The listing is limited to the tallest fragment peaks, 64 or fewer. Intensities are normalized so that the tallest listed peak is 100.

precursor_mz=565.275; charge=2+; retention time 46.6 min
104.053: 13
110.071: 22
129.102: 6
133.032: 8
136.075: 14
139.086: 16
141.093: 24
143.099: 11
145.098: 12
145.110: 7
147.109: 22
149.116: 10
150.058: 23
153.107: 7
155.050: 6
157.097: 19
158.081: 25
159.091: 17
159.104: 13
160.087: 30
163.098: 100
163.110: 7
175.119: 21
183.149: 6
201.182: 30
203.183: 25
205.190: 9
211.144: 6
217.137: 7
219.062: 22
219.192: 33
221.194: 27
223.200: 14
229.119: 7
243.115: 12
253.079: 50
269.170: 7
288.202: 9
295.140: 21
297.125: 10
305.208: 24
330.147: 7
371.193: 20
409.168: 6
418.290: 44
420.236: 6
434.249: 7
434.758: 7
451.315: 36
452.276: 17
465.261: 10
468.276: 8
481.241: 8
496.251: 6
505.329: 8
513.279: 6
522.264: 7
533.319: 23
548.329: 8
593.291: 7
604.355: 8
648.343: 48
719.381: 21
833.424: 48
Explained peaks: 150.058: y1 +M; 297.125: y2 +F; 418.290: b1 +[+304.2054]-L; 533.319: b2 +D; 648.343: b3 +D; 719.381: b4 +A; 833.424: b5 +N; 505.329: a2; 104.053: M immonium; 305.208: tag ion
Plausible peptides:
* [+304.2054]-LDDANFM (near certain)
Chemical formula: C42[13C]7H76N11[15N]O16S
Source protein: C-type lectin (C7M84_011515, A0A3R7SPY9)
Residues: 110-116
Species: Penaeus vannamei
Order not shown by the fragments: none

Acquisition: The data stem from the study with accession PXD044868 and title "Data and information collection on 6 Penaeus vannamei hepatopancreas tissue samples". Source organism: Penaeus vannamei. Recorded for this sample: material: hepatopancreas; treatment: white spot syndrome virus infection; time: 12 h post infection. Proteins were digested with trypsin. The instrument in this experiment was Q Exactive HF.